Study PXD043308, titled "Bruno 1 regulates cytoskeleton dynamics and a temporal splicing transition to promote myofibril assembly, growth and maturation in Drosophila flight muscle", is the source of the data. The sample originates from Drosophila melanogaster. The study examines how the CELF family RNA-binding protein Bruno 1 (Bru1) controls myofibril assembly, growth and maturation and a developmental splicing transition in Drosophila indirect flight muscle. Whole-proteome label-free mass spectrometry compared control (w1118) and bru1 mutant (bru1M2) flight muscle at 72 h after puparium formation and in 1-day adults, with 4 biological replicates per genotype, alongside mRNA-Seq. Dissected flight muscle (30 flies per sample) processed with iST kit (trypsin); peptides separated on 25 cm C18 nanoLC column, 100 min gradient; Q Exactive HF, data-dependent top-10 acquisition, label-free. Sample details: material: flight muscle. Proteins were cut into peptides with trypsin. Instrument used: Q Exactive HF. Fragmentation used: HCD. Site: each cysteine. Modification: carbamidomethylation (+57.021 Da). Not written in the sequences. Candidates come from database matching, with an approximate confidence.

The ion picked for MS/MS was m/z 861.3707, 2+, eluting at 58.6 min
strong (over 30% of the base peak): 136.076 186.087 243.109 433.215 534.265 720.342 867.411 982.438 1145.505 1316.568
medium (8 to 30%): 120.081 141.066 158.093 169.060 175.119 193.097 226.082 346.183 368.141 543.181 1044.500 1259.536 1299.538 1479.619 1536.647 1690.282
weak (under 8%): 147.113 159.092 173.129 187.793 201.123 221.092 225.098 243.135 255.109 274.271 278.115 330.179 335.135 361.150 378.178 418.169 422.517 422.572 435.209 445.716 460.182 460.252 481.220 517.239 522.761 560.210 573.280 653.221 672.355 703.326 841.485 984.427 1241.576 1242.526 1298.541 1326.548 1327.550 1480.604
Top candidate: NAGYGNYDFWTSGNR
P(correct): 99%
Mods: none | Chemical formula: C76H100N22O25 | Calculated monoisotopic mass: 1720.7230 Da | Error: +2.2 ppm | Matched intensity: 81% | Taxon: Drosophila melanogaster | Precursor neutral mass: 1720.727 Da
Peak labels: {"186.087": "b(2)", "1316.568": "y(11)", "867.411": "y(7)", "982.438": "y(8)", "720.342": "y(6)", "534.265": "y(5)", "243.109": "b(3)", "136.076": "imm Y", "1145.505": "y(9)", "433.215": "y(4)", "158.093": "a(2)", "1536.647": "y(13)", "169.060": "b(2)-NH3", "1259.536": "y(10)", "1479.619": "y(12)", "175.119": "y(1)", "226.082": "b(3)-NH3", "120.081": "imm F", "193.097": "internal GY-CO", "346.183": "y(3)", "1299.538": "y(11)-NH3", "335.135": "internal YGN", "560.210": "b(6)-NH3", "159.092": "imm W", "278.115": "internal NY", "1242.526": "y(10)-NH3", "1298.541": "y(11)-H2O", "225.098": "b(3)-H2O", "221.092": "internal GY", "517.239": "y(5)-NH3"}